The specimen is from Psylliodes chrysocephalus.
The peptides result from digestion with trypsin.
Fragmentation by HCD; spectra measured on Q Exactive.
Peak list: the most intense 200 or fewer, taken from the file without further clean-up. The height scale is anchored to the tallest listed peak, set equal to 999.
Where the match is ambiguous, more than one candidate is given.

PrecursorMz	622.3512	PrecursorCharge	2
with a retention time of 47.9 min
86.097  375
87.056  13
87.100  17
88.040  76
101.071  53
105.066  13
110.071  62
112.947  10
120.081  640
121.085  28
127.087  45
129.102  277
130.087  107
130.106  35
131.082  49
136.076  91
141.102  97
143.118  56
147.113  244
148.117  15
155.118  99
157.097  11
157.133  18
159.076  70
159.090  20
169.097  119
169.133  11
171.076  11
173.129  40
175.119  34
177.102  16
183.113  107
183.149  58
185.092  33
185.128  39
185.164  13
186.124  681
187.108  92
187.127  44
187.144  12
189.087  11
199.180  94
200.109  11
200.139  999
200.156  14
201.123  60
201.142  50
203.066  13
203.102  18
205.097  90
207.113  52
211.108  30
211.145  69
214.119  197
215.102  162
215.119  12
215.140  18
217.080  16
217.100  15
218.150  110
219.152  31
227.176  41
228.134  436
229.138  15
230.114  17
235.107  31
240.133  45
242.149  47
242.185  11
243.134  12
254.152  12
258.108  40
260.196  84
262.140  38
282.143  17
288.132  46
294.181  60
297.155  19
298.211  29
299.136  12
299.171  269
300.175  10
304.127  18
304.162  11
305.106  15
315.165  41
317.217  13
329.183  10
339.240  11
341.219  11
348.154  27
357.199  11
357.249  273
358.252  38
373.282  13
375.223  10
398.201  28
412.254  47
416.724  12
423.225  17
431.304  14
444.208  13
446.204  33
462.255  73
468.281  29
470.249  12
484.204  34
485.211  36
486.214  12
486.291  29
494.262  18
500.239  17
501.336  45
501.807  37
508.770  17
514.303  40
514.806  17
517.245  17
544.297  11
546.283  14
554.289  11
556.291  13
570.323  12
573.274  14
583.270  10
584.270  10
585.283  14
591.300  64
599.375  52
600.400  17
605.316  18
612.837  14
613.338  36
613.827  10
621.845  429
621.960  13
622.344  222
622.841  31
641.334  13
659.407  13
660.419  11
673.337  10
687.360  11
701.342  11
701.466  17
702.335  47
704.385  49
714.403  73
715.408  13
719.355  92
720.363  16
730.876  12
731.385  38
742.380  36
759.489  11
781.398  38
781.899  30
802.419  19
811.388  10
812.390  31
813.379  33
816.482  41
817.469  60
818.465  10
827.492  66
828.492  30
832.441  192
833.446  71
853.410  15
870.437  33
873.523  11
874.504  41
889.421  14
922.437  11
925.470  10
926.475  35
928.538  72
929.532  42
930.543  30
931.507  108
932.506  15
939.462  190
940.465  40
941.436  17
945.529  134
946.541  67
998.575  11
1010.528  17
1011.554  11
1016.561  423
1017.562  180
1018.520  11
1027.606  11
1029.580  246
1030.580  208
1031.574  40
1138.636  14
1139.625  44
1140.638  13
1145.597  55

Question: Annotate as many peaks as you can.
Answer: 147.113 = y1 | 262.140 = y2 | 375.223 = y3 | 462.255 = y4 | 591.300 = y5 | 719.355 = y6 | 832.441 = y7 | 416.724 = y7^2 | 945.529 = y8 | 1016.561 = y9 | 228.134 = b2 | 299.171 = b3 | 412.254 = b4 | 129.102 = y1-H2O | 130.087 = y1-NH3 | 701.342 = y6-H2O | 702.335 = y6-NH3 | 211.108 = b2-NH3 | 282.143 = b3-NH3 | 87.056 = a1 | 200.139 = a2 | 613.338 = precursor-H2O^2 | 622.344 = precursor^2 | 298.211 = int. IAL | 86.097 = immonium L/I | 88.040 = immonium D | 101.071 = immonium Q | 87.100 = immonium L/I 13C | 130.106 = y1-H2O 13C | 148.117 = y1 13C | 201.142 = a2 13C | 229.138 = b2 13C | 300.175 = b3 13C | 622.841 = precursor^2 13C | 720.363 = y6 13C | 833.446 = y7 13C | 1017.562 = y9 13C

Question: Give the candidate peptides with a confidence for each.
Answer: {"NIALLQESLDK": "99%"}

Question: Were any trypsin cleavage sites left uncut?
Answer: There are none.

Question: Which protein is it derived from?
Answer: Paramyosin (PSYICH_LOCUS13448, A0A9P0GES1), residues 789 to 799.